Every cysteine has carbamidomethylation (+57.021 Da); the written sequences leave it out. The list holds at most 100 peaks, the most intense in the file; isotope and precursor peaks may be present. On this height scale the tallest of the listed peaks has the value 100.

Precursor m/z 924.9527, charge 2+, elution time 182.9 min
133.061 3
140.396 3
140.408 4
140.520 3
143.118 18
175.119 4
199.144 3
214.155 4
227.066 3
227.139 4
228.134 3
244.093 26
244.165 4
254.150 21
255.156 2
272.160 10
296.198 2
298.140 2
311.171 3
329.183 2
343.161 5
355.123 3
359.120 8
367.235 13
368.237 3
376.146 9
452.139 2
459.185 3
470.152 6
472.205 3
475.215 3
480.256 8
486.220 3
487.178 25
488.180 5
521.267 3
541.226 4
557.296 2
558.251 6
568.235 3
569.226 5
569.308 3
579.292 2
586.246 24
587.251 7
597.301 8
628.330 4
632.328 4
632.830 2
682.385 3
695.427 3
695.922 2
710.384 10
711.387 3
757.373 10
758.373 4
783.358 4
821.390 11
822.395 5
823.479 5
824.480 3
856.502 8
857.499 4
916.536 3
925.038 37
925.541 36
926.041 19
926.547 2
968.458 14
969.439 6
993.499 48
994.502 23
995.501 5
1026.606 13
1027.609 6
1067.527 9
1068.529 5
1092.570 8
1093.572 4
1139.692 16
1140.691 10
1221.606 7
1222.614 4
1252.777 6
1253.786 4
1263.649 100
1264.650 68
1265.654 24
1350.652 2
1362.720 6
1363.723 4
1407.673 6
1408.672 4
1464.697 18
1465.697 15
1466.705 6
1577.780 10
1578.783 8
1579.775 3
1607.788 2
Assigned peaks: 175.119 y1 | 227.066 b2-NH3 | 244.093 b2 | 296.198 VPV internal | 343.161 DQV internal | 359.120 b3 | 459.185 a4 | 470.152 b4-NH3 | 487.178 b4 | 488.180 b4+i | 521.267 y5 | 558.251 a5 | 568.235 b5-H2O | 569.226 b5-NH3 | 586.246 b5 | 587.251 b5+i | 632.328 y12^2 | 632.830 y12^2+i | 821.390 y8 | 822.395 y8+i | 968.458 y9 | 1067.527 y10 | 1068.529 y10+i | 1263.649 y12 | 1264.650 y12+i | 1265.654 y12+2i | 1362.720 y13 | 1363.723 y13+i
What it could be: {"DQDQVPVVFGGWTSASR": "confident"}
PTMs: none
Calculated mass: 1847.8802 Da
Precursor mass error: +5.7 ppm
Matched intensity: 42%
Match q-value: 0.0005
Precursor neutral mass: 1847.891 Da
Cleavage: one end was not made by the enzyme
Order not shown by the fragments: D1-Q2, P6-V7, G10-W12, T13-S16

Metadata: Experimental condition: organism: Synechococcus; treatment: cyanophage infection. Peptides were produced with trypsin as the protease. Instrument and fragmentation method: Q Exactive, HCD.